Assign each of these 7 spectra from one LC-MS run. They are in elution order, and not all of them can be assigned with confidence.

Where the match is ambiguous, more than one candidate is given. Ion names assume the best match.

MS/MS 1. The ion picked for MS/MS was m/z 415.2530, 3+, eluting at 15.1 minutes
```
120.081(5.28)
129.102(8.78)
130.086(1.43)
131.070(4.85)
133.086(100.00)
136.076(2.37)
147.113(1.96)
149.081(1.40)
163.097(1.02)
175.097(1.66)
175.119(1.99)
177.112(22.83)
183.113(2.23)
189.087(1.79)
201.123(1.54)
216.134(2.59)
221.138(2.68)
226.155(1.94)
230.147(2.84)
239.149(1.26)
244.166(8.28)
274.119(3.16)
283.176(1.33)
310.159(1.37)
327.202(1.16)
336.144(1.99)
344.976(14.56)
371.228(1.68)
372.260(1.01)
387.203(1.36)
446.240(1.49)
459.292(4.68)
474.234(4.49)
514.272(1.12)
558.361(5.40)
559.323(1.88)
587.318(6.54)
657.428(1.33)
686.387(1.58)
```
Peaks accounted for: 147.113 [y1 +K] | 244.166 [y2 +P] | 372.260 [y3 +K] | 459.292 [y4 +S] | 230.147 [y4 2+] | 558.361 [y5 +V] | 657.428 [y6 +V] | 474.234 [b5] | 587.318 [b6 +L] | 686.387 [b7 +V] | 129.102 [y1-H2O] | 130.086 [y1-NH3] | 226.155 [y2-H2O] | 446.240 [a5] | 559.323 [a6]
Putative peptide: VMSGVLVVSKPK
Match confidence: 0.75

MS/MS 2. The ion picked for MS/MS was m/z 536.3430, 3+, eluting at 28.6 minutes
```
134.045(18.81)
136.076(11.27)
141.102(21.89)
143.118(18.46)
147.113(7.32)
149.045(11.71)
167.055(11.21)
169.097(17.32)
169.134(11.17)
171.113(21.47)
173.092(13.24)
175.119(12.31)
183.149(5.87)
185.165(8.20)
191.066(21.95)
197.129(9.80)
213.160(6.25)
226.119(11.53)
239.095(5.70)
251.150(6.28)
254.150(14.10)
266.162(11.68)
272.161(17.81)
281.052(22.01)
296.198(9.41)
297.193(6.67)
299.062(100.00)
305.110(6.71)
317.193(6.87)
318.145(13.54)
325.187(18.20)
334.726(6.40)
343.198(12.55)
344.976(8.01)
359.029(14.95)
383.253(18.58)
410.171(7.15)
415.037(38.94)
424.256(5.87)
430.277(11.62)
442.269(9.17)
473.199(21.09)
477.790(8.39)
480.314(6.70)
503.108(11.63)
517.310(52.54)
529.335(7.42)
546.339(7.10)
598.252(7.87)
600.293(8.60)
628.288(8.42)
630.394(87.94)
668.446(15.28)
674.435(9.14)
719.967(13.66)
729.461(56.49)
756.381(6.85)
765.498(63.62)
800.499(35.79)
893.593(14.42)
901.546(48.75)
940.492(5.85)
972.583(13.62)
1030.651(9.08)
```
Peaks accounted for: 175.119 [y1 +R] | 668.446 [y6] | 334.726 [y6 2+] | 765.498 [y7 +P] | 383.253 [y7 2+] | 893.593 [y8 +K] | 1030.651 [y9 +H] | 719.967 [y13 2+] | 480.314 [y13 3+] | 169.097 [b2 +PA] | 141.102 [a2]
Putative peptide: PAPVVLHKPPAIVLR
Match confidence: 0.90

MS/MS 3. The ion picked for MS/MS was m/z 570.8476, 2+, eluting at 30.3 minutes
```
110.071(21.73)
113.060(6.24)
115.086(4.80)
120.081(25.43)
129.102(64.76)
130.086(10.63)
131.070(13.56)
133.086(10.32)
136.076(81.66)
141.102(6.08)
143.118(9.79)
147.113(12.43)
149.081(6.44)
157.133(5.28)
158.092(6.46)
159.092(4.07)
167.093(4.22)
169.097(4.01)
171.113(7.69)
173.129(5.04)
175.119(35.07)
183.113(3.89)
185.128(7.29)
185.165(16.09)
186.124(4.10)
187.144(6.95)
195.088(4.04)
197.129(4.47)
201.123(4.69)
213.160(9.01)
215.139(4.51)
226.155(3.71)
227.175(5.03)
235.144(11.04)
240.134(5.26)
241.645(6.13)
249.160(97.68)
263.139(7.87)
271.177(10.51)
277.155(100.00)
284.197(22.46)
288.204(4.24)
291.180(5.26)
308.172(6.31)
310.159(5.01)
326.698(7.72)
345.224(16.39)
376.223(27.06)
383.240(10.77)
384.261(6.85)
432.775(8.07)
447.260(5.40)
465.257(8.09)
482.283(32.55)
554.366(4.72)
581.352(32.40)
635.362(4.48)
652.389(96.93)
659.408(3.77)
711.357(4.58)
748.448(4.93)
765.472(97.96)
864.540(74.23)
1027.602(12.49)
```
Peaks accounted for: 175.119 [y1 +R] | 288.204 [y2 +I] | 345.224 [y3 +G] | 482.283 [y4 +H] | 581.352 [y5 +V] | 291.180 [y5 2+] | 652.389 [y6 +A] | 326.698 [y6 2+] | 765.472 [y7 +I] | 383.240 [y7 2+] | 864.540 [y8 +V] | 432.775 [y8 2+] | 1027.602 [y9 +Y] | 277.155 [b2 +LY] | 376.223 [b3 +V] | 659.408 [b6 +IAV] | 158.092 [y1-NH3] | 271.177 [y2-NH3] | 465.257 [y4-NH3] | 635.362 [y6-NH3] | 748.448 [y7-NH3] | 249.160 [a2] | 143.118 [internal-AV-CO] | 157.133 [internal-IA-CO] | 167.093 [internal-HG-CO] | 171.113 [internal-AV] | 185.128 [internal-IA] | 185.165 [internal-VI-CO] | 195.088 [internal-HG] | 213.160 [internal-VI] | 235.144 [internal-YV-CO] | 263.139 [internal-YV] | 284.197 [internal-VIA] | 308.172 [internal-AVH] | 447.260 [internal-YVIA] | 110.071 [imm. H] | 136.076 [imm. Y]
Putative peptide: LYVIAVHGIR
Match confidence: 0.99

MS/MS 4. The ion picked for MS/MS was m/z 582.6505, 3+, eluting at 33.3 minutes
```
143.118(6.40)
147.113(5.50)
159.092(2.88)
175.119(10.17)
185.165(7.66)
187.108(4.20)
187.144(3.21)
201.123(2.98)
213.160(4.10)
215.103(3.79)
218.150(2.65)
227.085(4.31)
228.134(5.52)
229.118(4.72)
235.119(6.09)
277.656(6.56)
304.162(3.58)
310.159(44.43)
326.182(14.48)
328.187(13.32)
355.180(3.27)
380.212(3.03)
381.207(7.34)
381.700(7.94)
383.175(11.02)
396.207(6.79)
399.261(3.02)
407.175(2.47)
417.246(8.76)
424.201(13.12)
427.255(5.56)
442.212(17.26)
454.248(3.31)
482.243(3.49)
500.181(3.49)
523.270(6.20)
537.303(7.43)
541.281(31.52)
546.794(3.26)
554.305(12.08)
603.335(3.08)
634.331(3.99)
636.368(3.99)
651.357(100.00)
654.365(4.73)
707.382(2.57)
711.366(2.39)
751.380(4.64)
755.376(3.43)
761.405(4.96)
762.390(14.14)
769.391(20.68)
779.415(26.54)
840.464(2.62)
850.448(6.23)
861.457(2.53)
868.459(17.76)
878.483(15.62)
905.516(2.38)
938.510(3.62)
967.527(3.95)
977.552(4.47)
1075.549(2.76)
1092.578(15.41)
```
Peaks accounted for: 175.119 [y1 +R] | 304.162 [y2 +E] | 417.246 [y3 +L] | 554.305 [y4 +H] | 277.656 [y4 2+] | 651.357 [y5 +P] | 326.182 [y5 2+] | 779.415 [y6 +Q] | 878.483 [y7 +V] | 977.552 [y8 +V] | 1092.578 [y9 +D] | 546.794 [y9 2+] | 603.335 [y10 2+ +I] | 442.212 [b2 +SK[Biotin]] | 541.281 [b3 +V] | 654.365 [b4 +I] | 769.391 [b5 +D] | 868.459 [b6 +V] | 967.527 [b7 +V] | 634.331 [y5-NH3] | 761.405 [y6-H2O] | 762.390 [y6-NH3] | 381.207 [y6-H2O 2+] | 381.700 [y6-NH3 2+] | 861.457 [y7-NH3] | 1075.549 [y9-NH3] | 424.201 [b2-H2O] | 523.270 [b3-H2O] | 751.380 [b5-H2O] | 850.448 [b6-H2O] | 840.464 [a6] | 185.165 [internal-VI-CO] | 187.108 [internal-DV-CO] | 201.123 [internal-ID-CO] | 213.160 [internal-VI] | 215.103 [internal-DV] | 228.134 [internal-VQ] | 229.118 [internal-ID] | 235.119 [internal-PH] | 328.187 [internal-VID] | 427.255 [internal-VIDV] | 454.248 [internal-K[Biotin]V]
Putative peptide: SK[Biotin]VIDVVQPHLER
Match confidence: 0.80

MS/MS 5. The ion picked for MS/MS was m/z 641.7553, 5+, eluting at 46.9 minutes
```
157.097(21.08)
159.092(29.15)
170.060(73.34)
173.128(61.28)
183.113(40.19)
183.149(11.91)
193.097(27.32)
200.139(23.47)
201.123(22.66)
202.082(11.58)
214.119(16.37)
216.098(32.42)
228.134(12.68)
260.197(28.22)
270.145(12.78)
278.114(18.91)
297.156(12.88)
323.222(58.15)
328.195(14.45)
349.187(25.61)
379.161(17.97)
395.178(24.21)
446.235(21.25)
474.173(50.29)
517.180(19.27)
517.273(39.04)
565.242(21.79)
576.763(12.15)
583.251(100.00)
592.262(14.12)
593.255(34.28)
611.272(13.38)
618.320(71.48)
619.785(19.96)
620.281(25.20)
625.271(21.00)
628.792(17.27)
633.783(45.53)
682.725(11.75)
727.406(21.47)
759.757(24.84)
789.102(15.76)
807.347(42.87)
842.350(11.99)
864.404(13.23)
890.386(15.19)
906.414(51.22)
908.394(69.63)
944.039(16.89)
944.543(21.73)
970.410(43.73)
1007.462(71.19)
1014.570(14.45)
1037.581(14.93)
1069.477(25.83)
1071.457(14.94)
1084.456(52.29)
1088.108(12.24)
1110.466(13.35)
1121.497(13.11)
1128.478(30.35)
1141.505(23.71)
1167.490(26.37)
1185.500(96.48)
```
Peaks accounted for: 446.235 [y4] | 517.273 [y5 +A] | 618.320 [y6 +T] | 228.134 [b2 +[Carbamidomethyl]-LG] | 944.039 [b17 2+] | 200.139 [a2] | 159.092 [imm. W] | 944.543 [b17 2+ isotope]
Putative peptide: [Carbamidomethyl]-LGLLLQHNKSNIVKEAAWTVSNITAGNQK
Match confidence: 0.30

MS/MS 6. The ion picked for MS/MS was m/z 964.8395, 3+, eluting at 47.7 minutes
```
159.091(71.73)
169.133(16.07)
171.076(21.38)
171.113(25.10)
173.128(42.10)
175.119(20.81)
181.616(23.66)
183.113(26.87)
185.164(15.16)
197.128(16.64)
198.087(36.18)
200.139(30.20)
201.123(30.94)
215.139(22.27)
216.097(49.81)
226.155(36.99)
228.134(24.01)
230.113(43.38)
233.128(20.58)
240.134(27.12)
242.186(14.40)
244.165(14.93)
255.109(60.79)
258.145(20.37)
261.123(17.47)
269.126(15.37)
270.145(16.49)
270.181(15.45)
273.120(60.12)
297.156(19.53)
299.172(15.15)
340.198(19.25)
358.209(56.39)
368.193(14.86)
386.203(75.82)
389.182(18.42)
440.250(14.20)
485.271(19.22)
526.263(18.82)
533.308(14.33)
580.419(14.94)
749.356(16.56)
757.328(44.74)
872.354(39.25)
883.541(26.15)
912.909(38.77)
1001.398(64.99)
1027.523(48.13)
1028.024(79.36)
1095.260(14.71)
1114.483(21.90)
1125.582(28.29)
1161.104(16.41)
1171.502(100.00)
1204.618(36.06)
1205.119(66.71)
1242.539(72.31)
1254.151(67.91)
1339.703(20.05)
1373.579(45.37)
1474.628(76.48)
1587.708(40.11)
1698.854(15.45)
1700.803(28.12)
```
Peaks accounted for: 175.119 [y1 +R] | 757.328 [y6] | 872.354 [y7 +D] | 1001.398 [y8 +E] | 1114.483 [y9 +I] | 1171.502 [y10 +G] | 1242.539 [y11 +A] | 1373.579 [y12 +M] | 1474.628 [y13 +T] | 1587.708 [y14 +L] | 1700.803 [y15 +L] | 1027.523 [y18 2+ +PKK] | 1125.582 [y20 2+ +PV] | 1161.104 [y21 2+ +A] | 1204.618 [y22 2+ +S] | 1254.151 [y23 2+ +V] | 216.097 [b2 +[Carbamidomethyl]-GT] | 273.120 [b3 +G] | 386.203 [b4 +I] | 485.271 [b5 +V] | 198.087 [b2-H2O] | 255.109 [b3-H2O] | 368.193 [b4-H2O] | 358.209 [a4] | 169.133 [internal-PV-CO] | 171.113 [internal-GI] | 197.128 [internal-PV] | 215.139 [internal-LT] | 226.155 [internal-PK] | 240.134 [internal-VSA-H2O] | 242.186 [internal-KL] | 258.145 [internal-VSA] | 270.181 [internal-GIV] | 580.419 [internal-PKKLL] | 1028.024 [y18 2+ isotope] | 1205.119 [y22 2+ isotope]
Putative peptide: [Carbamidomethyl]-GTGIVSAPVPKKLLTMAGIEDC[Carbamidomethyl]YTSAR
Match confidence: 0.75

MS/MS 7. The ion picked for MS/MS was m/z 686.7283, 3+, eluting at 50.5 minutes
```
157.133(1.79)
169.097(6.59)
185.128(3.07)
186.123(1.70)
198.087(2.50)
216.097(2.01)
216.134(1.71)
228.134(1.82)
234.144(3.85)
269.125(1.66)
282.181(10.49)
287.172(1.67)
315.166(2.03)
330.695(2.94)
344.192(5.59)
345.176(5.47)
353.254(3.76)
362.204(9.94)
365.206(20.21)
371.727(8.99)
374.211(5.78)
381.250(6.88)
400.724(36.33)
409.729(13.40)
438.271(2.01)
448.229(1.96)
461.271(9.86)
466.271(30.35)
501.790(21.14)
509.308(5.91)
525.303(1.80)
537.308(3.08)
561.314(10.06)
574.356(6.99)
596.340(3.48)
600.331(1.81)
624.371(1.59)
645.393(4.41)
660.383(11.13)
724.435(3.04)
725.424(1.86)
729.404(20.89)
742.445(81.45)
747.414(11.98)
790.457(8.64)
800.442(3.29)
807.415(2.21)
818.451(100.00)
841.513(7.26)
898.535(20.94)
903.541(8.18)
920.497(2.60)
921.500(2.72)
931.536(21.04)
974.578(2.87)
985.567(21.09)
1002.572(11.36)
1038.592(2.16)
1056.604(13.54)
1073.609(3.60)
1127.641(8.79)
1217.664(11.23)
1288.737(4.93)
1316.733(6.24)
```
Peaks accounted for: 234.144 [y2 +SK] | 362.204 [y3 +Q] | 461.271 [y4 +V] | 574.356 [y5 +L] | 645.393 [y6 +A] | 742.445 [y7 +P] | 371.727 [y7 2+] | 841.513 [y8 +V] | 898.535 [y9 +G] | 985.567 [y10 +S] | 1056.604 [y11 +A] | 1127.641 [y12 +A] | 448.229 [b3 +[Carbamidomethyl]-RYA] | 561.314 [b4 +L] | 660.383 [b5 +V] | 330.695 [b5 2+] | 747.414 [b6 +S] | 374.211 [b6 2+] | 818.451 [b7 +A] | 409.729 [b7 2+] | 931.536 [b8 +I] | 466.271 [b8 2+] | 1002.572 [b9 +A] | 501.790 [b9 2+] | 1073.609 [b10 +A] | 537.308 [b10 2+] | 1217.664 [b12 +SG] | 1316.733 [b13 +V] | 216.134 [y2-H2O] | 344.192 [y3-H2O] | 345.176 [y3-NH3] | 724.435 [y7-H2O] | 725.424 [y7-NH3] | 1038.592 [y11-H2O] | 729.404 [b6-H2O] | 365.206 [b6-H2O 2+] | 800.442 [b7-H2O] | 400.724 [b7-H2O 2+] | 600.331 [b12-H2O 2+] | 790.457 [b16-H2O 2+] | 903.541 [a8] | 974.578 [a9] | 1288.737 [a13] | 157.133 [internal-AL-CO] | 169.097 [internal-PA] | 185.128 [internal-AL] | 198.087 [internal-QS-H2O] | 216.097 [internal-QS] | 228.134 [internal-VQ] | 282.181 [internal-PAL] | 315.166 [internal-VQS] | 381.250 [internal-VPAL] | 509.308 [internal-PALVQ] | 596.340 [internal-PALVQS]
Putative peptide: [Carbamidomethyl]-RYALVSAIAASGVPALVQSK
Match confidence: 0.60

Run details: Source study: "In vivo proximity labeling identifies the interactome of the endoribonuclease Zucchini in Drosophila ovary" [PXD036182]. The sample derives from Drosophila melanogaster. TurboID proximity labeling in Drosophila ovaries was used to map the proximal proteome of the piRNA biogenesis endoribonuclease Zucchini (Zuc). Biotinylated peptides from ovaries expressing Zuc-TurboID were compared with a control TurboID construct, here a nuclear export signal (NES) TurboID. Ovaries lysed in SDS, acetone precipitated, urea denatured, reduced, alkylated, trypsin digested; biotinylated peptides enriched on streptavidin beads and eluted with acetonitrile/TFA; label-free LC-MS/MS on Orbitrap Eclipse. The sample: material: ovary; genotype: transgenic Zucchini-TurboID; treatment: bait: Zucchini-TurboID; extract: streptavidin-enriched biotinylated peptides. Cleavage enzyme: trypsin. Instrument: Orbitrap Eclipse; fragmentation: HCD.